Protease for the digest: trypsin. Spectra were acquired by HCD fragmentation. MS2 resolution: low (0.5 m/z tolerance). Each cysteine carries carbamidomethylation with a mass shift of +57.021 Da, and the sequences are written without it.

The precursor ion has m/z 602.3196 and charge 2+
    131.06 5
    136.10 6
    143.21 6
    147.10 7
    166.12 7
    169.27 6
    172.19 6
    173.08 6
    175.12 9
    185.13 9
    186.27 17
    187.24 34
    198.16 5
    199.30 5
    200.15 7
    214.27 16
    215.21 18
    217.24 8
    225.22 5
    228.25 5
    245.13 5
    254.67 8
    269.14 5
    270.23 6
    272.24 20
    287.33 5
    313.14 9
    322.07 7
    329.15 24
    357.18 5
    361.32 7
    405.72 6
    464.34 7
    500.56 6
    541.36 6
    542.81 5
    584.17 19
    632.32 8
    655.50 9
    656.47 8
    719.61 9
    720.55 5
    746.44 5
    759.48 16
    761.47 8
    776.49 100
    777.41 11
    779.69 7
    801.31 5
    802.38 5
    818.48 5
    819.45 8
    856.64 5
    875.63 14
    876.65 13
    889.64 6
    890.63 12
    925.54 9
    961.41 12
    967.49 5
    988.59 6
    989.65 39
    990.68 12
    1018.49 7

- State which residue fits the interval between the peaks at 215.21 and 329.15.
  The gap amounts to 113.94; the matching residue is asparagine (N) at residue mass 114.04.

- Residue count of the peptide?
  Residues: 11.

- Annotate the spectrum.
  175.12 y1
632.32 y5
719.61 y6
776.49 y7
875.63 y8
989.65 y9
215.21 b2
329.15 b3
759.48 y7-NH3
655.50 b7-H2O
187.24 a2
720.55 y6 13C
777.41 y7 13C
990.68 y9 13C

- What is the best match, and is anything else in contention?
  * TLNVGSTEQVR (prob. 0.99)

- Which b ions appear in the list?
  b2 and b3.

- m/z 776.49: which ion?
  At m/z 776.49 the ion is y7, which denotes the last 7 residues (GSTEQVR), charge 1+.